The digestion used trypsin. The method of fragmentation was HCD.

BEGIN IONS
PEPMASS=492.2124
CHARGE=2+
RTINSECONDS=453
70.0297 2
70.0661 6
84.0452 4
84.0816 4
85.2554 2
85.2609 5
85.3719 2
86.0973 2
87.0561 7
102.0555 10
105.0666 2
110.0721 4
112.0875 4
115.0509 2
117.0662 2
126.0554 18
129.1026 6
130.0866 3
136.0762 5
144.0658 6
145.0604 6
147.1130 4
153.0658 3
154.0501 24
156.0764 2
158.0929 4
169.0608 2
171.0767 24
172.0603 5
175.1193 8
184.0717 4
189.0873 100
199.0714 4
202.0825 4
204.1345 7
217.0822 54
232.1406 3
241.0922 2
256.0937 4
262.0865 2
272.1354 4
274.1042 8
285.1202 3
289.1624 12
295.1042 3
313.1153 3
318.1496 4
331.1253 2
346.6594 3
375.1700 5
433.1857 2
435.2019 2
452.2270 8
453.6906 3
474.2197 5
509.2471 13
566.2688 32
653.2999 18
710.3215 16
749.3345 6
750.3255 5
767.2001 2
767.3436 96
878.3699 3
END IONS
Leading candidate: SEGGSGGYGGR
Assignment confidence: 0.99
Close rivals: -
Modified residues: none; Precursor error: -0.2 ppm; Matched intensity: 74%; Precursor neutral mass: 982.410 Da
Peak identities: 84.05 (imm(E-H2O)) | 87.06 (internal GG-CO) | 102.06 (imm(E)) | 112.09 (imm(R-NH3)) | 115.05 (internal GG) | 117.07 (internal GS-CO) | 136.08 (imm(Y)) | 145.06 (internal GS) | 158.09 (y1-NH3) | 175.12 (y1) | 184.07 (internal GGS-H2O) | 189.09 (a2) | 199.07 (b2-H2O) | 202.08 (internal GGS) | 217.08 (b2) | 232.14 (y2) | 256.09 (b3-H2O) | 272.14 (y3-NH3) | 274.10 (b3) | 289.16 (y3) | 313.12 (b4-H2O) | 318.15 (y7-H2O(2+)) | 331.13 (b4) | 346.66 (y8-H2O(2+)) | 375.17 (y9-H2O(2+)) | 435.20 (y4-NH3) | 452.23 (y4) | 509.25 (y5) | 566.27 (y6) | 653.30 (y7) | 710.32 (y8) | 749.33 (y9-H2O) | 767.34 (y9) | 878.37 (y10-H2O)